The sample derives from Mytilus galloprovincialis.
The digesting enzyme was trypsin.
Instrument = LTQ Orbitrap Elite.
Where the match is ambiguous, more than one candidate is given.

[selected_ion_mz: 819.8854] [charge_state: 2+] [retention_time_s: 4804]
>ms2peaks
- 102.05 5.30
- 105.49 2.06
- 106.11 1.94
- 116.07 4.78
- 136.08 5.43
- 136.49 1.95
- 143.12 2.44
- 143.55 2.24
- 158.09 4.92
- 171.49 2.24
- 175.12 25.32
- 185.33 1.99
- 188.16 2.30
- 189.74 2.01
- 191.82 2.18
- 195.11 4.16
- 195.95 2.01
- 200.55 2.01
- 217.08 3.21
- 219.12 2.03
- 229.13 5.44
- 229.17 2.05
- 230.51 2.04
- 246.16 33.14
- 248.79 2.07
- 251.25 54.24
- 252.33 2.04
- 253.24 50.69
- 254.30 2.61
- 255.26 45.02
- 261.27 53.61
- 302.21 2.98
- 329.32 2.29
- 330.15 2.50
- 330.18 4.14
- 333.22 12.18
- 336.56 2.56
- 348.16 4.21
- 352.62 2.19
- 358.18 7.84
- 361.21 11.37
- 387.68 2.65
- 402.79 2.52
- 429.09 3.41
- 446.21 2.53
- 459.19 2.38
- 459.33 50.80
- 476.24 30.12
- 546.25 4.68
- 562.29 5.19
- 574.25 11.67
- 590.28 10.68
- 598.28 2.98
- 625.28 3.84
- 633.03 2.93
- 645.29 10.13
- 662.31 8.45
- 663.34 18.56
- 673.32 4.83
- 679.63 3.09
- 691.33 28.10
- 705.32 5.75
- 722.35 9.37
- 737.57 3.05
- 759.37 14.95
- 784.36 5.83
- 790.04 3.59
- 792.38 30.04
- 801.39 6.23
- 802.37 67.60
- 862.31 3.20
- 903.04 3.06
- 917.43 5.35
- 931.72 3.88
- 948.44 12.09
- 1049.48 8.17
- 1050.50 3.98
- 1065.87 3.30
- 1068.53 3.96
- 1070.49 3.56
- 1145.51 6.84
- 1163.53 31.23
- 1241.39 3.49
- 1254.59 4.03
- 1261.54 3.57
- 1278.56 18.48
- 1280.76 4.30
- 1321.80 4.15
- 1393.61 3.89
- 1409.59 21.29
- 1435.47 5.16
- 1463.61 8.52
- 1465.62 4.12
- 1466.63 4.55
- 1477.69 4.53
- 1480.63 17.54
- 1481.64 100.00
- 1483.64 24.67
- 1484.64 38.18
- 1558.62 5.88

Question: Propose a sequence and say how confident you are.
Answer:
1) [+229.1629]-MDNTEPPYSEAR (0.99)

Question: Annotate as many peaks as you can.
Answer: y1 (175.12) | y2 (246.16) | y5 (625.28) | y6 (722.35) | y8 (948.44) | y9 (1049.48) | y10 (1163.53) | y11 (1278.56) | b1 (361.21) | b2 (476.24) | b3 (590.28) | b4 (691.33) | b6 (917.43) | b10 (1393.61) | y1-NH3 (158.09) | y2-NH3 (229.13) | y3-NH3 (358.18) | y6-NH3 (705.32) | y7-H2O (801.39) | y10-H2O (1145.51) | y11-NH3 (1261.54) | b4-H2O (673.32) | b5-H2O (802.37) | a1 (333.22) | a3 (562.29) | a4 (663.34) | internal PYS-H2O (330.15) | internal PYS (348.16) | internal PPYSE (574.25) | internal PPYSEA (645.29) | Imm-E (102.05) | Imm-Y (136.08)

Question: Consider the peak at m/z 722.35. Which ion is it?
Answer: For m/z 722.35, the assignment is y6: the last 6 residues (PYSEAR), charge 1+.

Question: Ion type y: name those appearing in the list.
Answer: y1, y2, y5, y6, y8, y9, y10 and y11.

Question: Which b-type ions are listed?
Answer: b1, b2, b3, b4, b6 and b10.

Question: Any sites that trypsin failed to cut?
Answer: Missed sites: 0.